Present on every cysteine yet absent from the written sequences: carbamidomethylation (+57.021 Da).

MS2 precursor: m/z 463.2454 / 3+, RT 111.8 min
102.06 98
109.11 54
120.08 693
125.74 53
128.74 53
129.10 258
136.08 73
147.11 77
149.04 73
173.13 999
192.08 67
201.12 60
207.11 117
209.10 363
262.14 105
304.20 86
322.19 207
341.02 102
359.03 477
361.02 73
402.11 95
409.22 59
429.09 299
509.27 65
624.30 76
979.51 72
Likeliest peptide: SLAHLLEDSFQK
Probability correct: 90%
Modified residues: none
Elemental formula: C62H98N16O20
Theoretical neutral mass: 1386.7143 Da
Error: +0.0 ppm
Matched intensity: 64%
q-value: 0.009
Residues the ladder does not order: S1-L2, A3-H4, L5-E7, S9-Q11
Matched peaks: a2 at 173.13; Imm-F at 120.08; int AH at 209.10; y1-H2O at 129.10; int LAH at 322.19; Imm-E at 102.06; y1 at 147.11; y5 at 624.30; y8 at 979.51; y4 at 509.27; b2 at 201.12; b4 at 409.22

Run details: The digest was prepared with trypsin. Acquisition details: instrument Q Exactive HF, fragmentation HCD.